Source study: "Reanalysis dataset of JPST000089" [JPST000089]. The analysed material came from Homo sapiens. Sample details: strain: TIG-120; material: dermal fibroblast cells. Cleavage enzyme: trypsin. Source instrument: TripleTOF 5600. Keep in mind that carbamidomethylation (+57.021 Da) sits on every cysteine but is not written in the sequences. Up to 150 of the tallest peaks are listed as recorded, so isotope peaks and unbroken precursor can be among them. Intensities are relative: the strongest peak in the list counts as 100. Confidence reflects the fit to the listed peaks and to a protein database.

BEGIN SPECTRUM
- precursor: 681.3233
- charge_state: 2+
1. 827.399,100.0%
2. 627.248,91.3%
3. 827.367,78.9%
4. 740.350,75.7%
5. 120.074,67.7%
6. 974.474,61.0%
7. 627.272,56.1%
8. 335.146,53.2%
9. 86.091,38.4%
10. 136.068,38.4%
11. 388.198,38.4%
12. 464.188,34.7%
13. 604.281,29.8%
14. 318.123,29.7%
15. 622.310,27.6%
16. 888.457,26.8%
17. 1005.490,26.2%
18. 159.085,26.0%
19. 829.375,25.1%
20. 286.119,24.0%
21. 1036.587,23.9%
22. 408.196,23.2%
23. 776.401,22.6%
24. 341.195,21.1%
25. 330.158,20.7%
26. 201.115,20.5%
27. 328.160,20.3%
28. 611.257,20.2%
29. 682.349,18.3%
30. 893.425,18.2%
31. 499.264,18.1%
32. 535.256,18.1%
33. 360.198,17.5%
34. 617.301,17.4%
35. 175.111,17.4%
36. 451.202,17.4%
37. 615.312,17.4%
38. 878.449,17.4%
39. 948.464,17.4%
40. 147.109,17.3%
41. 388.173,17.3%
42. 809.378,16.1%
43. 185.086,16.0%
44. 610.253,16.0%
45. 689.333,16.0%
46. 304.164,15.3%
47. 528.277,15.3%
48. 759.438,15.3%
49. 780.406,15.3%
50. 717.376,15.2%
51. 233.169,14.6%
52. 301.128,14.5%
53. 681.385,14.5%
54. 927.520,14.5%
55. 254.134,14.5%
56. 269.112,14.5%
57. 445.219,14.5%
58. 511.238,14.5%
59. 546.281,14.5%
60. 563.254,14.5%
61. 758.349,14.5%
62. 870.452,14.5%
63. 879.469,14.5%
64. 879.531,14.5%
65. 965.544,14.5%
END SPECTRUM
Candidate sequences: {"(-17.03)-QYLFSLYECR": 0.99}
Elemental formula: C63H88N14O18S
Matched intensity: 25%
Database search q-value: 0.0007
Protein's organism: Homo sapiens
Neutral mass: 1360.632 Da
Labelled peaks: 318.123 -> y2-NH3; 335.146 -> y2; 360.198 -> a3; 464.188 -> y3; 535.256 -> b4; 604.281 -> b5-H2O; 627.248 -> y4; 740.350 -> y5; 827.367 -> y6